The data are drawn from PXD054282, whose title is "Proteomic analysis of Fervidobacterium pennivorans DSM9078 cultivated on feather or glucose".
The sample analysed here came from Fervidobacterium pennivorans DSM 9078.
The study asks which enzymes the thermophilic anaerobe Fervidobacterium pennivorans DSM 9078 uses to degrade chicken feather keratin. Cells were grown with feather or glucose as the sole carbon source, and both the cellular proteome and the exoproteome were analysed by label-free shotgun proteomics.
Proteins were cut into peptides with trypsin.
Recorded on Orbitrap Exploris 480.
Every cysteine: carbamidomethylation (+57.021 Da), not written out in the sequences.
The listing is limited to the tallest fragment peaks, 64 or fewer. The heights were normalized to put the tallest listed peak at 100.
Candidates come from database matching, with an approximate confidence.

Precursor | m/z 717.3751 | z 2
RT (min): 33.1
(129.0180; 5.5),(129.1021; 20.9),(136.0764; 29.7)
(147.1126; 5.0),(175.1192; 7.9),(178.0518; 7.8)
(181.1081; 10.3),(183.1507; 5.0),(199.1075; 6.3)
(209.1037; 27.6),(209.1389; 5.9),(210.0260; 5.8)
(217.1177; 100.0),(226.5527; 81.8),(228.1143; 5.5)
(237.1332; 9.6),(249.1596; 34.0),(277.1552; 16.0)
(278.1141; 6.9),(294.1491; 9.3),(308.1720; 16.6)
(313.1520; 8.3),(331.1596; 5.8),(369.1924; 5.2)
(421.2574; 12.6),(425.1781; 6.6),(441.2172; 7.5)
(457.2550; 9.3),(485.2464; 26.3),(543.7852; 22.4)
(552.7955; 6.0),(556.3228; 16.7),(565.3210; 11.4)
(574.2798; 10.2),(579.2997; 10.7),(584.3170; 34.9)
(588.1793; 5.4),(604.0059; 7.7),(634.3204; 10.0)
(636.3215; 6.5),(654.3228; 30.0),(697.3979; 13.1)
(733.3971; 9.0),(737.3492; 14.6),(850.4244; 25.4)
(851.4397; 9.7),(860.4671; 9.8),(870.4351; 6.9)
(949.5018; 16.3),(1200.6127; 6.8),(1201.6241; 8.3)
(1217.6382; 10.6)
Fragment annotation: [(217.1177, "y2"), (331.1596, "y3"), (574.2798, "y5"), (737.3492, "y6"), (850.4244, "y7"), (949.5018, "y8"), (543.7852, "y9^2"), (579.2997, "y10^2"), (277.1552, "b2"), (485.2464, "b4"), (584.3170, "b5"), (697.3979, "b6"), (860.4671, "b7"), (1217.6382, "b10"), (199.1075, "y2-H2O"), (313.1520, "y3-H2O"), (1200.6127, "b10-NH3"), (249.1596, "a2"), (457.2550, "a4"), (556.3228, "a5"), (181.1081, "internal AH-CO"), (209.1037, "internal AH"), (209.1389, "internal HV-CO"), (237.1332, "internal HV"), (308.1720, "internal AHV"), (421.2574, "internal IAHV"), (136.0764, "Imm-Y"), (1201.6241, "b10-NH3 iso1")]
Rank 1: YIAHVIYKDNPT
Probability correct: 99%
Molecular formula: C67H100N16O19
Explained intensity: 65%
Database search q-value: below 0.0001
Protein match: ABC-type dipeptide transport system, periplasmic component (Ferpe_0409, H9UAK6)
Residues: 228-239
Protein's organism: Fervidobacterium pennivorans
Peptide ends: one end was not made by the enzyme
Residues the ladder does not order: Y1-I2, K8-D9, P11-T12